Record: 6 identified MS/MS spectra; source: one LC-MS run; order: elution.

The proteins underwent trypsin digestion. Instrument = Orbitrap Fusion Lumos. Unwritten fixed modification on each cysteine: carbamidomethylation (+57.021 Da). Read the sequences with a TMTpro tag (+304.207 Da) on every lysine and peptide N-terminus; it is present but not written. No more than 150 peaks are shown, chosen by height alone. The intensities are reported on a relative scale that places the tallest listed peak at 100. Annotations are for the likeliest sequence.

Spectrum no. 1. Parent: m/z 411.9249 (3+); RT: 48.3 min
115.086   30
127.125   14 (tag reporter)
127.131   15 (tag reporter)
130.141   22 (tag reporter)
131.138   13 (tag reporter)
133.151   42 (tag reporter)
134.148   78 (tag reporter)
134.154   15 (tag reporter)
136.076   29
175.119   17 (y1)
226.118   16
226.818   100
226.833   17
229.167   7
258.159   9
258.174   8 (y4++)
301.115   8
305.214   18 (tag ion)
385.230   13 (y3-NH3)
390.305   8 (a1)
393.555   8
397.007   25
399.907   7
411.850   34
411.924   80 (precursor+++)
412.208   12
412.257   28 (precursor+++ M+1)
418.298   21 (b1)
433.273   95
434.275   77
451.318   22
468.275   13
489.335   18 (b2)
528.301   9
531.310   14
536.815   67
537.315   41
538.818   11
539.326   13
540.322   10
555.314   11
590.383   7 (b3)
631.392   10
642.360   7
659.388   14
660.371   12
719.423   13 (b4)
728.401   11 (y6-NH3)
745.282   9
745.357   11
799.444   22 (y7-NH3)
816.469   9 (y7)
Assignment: LATELARR (98%)
Molecular formula: C47[13C]7H97N15[15N]2O15 | Monoisotopic mass: 1232.7526 Da | Precursor neutral mass: 1232.753 Da

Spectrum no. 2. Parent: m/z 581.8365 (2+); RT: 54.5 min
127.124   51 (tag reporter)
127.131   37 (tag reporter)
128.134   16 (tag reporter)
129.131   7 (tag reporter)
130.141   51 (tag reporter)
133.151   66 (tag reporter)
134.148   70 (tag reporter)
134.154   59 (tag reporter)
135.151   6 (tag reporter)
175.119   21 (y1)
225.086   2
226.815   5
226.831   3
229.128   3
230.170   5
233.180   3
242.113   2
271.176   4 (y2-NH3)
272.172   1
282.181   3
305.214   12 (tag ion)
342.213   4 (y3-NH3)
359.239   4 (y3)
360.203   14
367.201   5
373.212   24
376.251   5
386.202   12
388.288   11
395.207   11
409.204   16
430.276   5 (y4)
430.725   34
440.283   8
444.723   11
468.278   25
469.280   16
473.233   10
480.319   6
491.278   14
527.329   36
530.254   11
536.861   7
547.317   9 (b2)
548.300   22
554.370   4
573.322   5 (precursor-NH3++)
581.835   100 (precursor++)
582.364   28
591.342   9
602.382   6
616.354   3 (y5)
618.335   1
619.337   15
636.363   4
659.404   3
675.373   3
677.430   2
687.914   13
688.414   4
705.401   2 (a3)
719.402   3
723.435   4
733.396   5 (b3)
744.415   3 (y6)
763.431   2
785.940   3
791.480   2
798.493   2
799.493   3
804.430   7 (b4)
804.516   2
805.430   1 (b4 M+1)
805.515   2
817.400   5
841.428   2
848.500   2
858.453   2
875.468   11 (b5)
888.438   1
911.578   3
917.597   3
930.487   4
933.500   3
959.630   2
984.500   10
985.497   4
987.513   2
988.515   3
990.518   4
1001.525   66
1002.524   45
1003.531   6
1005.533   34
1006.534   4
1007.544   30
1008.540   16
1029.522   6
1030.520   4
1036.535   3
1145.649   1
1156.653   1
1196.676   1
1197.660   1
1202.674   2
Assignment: NQWAALR (90%)
Molecular formula: C46[13C]7H84N14[15N]2O13 | Monoisotopic mass: 1161.6579 Da | Precursor neutral mass: 1161.658 Da

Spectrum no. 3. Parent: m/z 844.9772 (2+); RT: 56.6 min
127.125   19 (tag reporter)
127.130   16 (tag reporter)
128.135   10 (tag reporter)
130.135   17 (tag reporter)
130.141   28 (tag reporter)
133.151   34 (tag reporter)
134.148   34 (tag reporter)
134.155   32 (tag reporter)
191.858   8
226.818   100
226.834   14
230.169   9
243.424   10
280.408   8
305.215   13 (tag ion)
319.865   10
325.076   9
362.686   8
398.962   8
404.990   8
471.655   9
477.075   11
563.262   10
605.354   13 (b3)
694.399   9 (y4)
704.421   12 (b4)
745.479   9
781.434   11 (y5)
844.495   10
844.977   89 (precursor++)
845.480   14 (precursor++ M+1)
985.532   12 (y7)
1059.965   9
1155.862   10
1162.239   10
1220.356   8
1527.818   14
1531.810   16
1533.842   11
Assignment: SVNVGFSGGEK (90%)
Molecular formula: C62[13C]14H123N15[15N]4O23 | Monoisotopic mass: 1687.9390 Da | Precursor neutral mass: 1687.940 Da

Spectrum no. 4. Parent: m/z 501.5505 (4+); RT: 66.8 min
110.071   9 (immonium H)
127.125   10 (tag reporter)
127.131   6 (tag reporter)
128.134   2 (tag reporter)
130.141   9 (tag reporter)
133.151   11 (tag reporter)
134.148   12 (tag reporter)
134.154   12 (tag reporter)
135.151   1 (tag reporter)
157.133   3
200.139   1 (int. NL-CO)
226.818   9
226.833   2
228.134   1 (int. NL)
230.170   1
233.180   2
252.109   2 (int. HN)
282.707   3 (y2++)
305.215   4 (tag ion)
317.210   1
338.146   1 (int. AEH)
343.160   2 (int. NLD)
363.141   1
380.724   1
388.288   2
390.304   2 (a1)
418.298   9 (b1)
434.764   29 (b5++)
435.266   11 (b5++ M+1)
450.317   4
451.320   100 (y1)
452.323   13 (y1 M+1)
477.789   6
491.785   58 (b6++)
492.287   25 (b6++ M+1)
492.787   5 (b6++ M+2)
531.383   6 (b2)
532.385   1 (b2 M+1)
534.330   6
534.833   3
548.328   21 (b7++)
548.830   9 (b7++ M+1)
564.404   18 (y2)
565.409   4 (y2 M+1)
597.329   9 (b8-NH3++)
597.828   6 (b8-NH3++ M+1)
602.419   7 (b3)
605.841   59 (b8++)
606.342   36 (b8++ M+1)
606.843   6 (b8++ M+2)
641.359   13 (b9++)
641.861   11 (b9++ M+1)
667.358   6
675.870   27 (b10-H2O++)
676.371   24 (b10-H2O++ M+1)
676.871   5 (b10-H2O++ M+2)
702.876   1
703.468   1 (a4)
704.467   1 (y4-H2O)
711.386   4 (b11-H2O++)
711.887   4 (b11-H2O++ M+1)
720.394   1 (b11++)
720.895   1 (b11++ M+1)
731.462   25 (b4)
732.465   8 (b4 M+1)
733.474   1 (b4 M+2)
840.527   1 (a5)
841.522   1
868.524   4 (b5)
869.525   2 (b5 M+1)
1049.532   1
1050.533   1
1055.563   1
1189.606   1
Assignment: LLAEHNLDASAIK (99%)
Molecular formula: C77[13C]14H153N19[15N]4O26 | Monoisotopic mass: 2002.1708 Da | Precursor neutral mass: 2002.173 Da

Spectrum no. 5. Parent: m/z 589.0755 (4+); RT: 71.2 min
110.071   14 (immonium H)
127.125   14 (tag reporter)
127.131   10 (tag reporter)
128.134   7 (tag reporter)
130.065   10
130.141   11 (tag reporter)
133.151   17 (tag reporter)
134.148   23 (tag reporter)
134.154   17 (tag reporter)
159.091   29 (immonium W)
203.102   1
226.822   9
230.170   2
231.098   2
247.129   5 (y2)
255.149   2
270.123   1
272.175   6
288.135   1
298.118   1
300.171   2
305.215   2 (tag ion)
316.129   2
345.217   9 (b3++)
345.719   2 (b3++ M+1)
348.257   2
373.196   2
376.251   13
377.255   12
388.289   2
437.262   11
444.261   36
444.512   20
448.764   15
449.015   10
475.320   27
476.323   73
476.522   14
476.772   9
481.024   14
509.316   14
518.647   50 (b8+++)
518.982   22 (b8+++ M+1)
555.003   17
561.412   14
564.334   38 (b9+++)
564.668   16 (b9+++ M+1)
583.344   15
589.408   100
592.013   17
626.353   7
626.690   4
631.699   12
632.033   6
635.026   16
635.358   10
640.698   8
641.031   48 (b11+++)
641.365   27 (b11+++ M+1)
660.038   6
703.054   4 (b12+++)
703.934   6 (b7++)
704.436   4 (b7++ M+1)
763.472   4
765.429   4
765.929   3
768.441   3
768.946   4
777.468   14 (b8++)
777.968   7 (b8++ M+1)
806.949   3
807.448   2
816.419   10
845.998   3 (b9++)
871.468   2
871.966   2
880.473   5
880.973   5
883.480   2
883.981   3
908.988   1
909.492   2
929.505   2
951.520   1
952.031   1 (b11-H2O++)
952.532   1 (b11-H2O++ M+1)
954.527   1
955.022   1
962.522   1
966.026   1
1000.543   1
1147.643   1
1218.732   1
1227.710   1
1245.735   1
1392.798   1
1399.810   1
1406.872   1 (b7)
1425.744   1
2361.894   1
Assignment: RIDKEGVFHTEWLD (90%)
Molecular formula: C95[13C]14H167N23[15N]4O30 | Monoisotopic mass: 2352.2723 Da | Precursor neutral mass: 2352.273 Da

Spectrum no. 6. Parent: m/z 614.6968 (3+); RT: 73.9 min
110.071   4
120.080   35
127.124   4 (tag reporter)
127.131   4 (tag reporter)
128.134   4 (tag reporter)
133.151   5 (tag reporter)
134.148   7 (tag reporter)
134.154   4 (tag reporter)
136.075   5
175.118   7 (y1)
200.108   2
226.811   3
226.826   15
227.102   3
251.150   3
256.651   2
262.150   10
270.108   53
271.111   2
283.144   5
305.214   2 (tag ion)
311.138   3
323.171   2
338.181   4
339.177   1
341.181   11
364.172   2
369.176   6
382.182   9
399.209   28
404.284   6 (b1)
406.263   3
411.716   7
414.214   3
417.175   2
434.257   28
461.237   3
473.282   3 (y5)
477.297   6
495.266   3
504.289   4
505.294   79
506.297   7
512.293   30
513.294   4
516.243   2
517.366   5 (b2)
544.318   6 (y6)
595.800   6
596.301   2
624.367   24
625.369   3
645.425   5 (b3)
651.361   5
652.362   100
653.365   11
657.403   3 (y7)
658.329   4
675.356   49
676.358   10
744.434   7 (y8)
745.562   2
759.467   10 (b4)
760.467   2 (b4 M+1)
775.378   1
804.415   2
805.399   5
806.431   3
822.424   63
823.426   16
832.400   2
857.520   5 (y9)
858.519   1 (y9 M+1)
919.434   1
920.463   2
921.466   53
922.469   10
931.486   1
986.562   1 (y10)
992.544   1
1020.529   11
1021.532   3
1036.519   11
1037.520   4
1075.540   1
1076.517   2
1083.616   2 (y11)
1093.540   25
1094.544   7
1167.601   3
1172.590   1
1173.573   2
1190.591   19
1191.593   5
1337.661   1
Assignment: VIQNPELSLAGGAIR (90%)
Molecular formula: C75[13C]7H141N21[15N]2O24 | Monoisotopic mass: 1841.0695 Da | Precursor neutral mass: 1841.069 Da
Probably mixed in: EAFPGDVFYLHSR (3+), giving 262.15 y2, 399.21 y3, 505.29 b2, 512.29 y4, 652.36 b3, 675.36 y5, 806.43 b5, 822.42 y6, 921.47 b6, 1020.53 b7, 1036.52 y8, 1093.54 y9, 1167.60 b8, 1190.59 y10, 1337.66 y11